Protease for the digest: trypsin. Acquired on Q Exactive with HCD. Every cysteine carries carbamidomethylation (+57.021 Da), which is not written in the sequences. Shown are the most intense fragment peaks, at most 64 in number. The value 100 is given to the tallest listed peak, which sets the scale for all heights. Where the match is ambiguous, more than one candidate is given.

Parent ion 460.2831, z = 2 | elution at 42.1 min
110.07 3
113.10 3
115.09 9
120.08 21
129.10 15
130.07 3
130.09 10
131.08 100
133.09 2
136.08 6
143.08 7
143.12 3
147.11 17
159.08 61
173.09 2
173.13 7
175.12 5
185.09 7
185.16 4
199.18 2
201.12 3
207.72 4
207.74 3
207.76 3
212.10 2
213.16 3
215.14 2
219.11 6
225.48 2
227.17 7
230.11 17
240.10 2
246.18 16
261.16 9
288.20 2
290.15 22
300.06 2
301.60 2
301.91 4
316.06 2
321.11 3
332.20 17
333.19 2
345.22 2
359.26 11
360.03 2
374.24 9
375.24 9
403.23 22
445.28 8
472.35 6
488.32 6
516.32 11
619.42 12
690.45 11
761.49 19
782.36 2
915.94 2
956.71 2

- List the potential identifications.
  SAAAFLLVK (0.99)

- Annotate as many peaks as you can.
  131.08 is a2; 159.08 is b2; 403.23 is int(AAFL); 290.15 is int(AAF); 120.08 is immonium F; 761.49 is y7; 147.11 is y1; 230.11 is b3; 332.20 is int(AFL); 246.18 is y2; 129.10 is y1-H2O; 619.42 is y5; 359.26 is y3; 690.45 is y6; 130.09 is y1-NH3; 115.09 is int(AA-CO); 374.24 is int(FLL); 261.16 is int(FL); 445.28 is int(AFLL); 143.08 is int(AA); 227.17 is int(LL); 472.35 is y4; 219.11 is int(AF); 185.16 is int(LV-CO); 213.16 is int(LV); 212.10 is b3-H2O; 199.18 is int(LL-CO)

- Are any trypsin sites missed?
  Missed cleavages: none.

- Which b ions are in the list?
  b2 and b3.

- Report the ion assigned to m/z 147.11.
  The identity of the m/z 147.11 peak is y1: the last residue (K), charge 1+.

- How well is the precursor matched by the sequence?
  The m/z should be 460.2842 in theory, so the error is -2.4 ppm.